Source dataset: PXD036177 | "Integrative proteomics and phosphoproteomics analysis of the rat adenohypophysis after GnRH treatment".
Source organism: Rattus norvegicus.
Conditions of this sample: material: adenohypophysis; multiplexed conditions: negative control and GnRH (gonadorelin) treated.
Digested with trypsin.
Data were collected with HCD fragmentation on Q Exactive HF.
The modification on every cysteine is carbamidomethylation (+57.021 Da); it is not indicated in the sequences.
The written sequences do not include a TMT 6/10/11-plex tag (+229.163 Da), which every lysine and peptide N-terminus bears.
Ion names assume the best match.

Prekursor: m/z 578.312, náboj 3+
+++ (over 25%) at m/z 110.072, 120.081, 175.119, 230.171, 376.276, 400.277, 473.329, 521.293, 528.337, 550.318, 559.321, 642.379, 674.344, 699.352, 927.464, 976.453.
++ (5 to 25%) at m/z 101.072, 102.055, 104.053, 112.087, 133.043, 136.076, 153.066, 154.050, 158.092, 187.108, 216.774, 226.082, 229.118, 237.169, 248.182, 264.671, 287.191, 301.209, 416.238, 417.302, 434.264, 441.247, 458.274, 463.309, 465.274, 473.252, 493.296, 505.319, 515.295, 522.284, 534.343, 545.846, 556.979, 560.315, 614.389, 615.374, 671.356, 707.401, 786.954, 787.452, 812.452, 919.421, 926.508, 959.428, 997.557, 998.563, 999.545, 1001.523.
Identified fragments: {"y1 +K": 376.276, "y2 +P": 473.329, "y2++": 237.169, "y4 +SM[Oxidation]": 707.401, "b1 +G": 287.191, "b2 +E": 416.238, "b3 +G": 473.252, "b5 +PE": 699.352, "b7 +LD": 927.464, "a5": 671.356, "precursor-CH4SO+++": 556.979, "imm. E": 102.055, "imm. M": 104.053, "intact tag": 230.171}
Putative peptide: GEGPELDVSM[Oxidation]PK
Est. probability: 0.99
Mods: oxidation on M10 | Elemental formula: C69[13C]8H127N15[15N]2O25S | Monoisotopic mass: 1731.9119 Da | Share of listed intensity explained: 33% | Bonds covered: 8 of 11 | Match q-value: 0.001 | Species: Rattus norvegicus | Precursor neutral mass: 1731.914 Da | Stretches of unproven order: P4-E5, L6-D7, S9-M10
Further peaks fit a co-eluting peptide: AVQNIGNMDTPVSR, 3+, precursor 577.64. Ions: y1 175.119, b2 400.277, y4 458.274, b3 528.337, y5 559.321, b4 642.379, y6 674.344, y9 976.453